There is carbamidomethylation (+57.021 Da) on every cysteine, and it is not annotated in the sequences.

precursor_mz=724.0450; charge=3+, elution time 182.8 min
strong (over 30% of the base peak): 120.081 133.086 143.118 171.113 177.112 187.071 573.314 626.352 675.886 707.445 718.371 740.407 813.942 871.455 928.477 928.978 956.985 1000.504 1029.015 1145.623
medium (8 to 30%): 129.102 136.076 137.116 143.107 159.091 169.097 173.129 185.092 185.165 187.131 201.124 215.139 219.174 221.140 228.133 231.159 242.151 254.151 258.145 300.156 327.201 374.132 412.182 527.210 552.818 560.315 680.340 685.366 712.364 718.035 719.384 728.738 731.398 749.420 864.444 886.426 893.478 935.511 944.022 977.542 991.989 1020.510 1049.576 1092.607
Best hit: LGSGNDFEVFFQRLGIASGR (almost certain)
PTMs: none
Molecular formula: C97H148N28O29
Calculated mass: 2169.0967 Da
Explained intensity: 55%
Cleavages seen: 11 of 19
Neutral mass: 2169.113 Da
Residues the ladder does not order: F11-L14, G15-R20
Annotation: 120.081 is immonium F; 143.118 is a2+; 171.113 is b2+; 242.151 is GIA internal; 258.145 is b3+; 374.132 is SGND internal; 412.182 is b5-NH3+; 527.210 is b6-NH3+; 552.818 is y10++; 560.315 is y6+; 626.352 is y11++; 675.886 is y12++; 718.035 is parent-H2O+++; 718.371 is parent-NH3+++; 731.398 is y13-H2O++; 740.407 is y13++; 813.942 is y14++; 871.455 is y15++; 928.477 is y16++; 928.978 is y16++ 13C; 956.985 is y17++; 991.989 is y18-NH3++; 1000.504 is y18++; 1020.510 is y19-NH3++; 1029.015 is y19++

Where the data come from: The sample material stems from Homo sapiens. The sample: material: prostate tissue, FFPE radical prostatectomy; extract: whole cell protein extract, FASP digest; method: super-SILAC spike-in, SAX fractionation, Q Exactive. Proteolytic enzyme: trypsin. Fragmentation: HCD.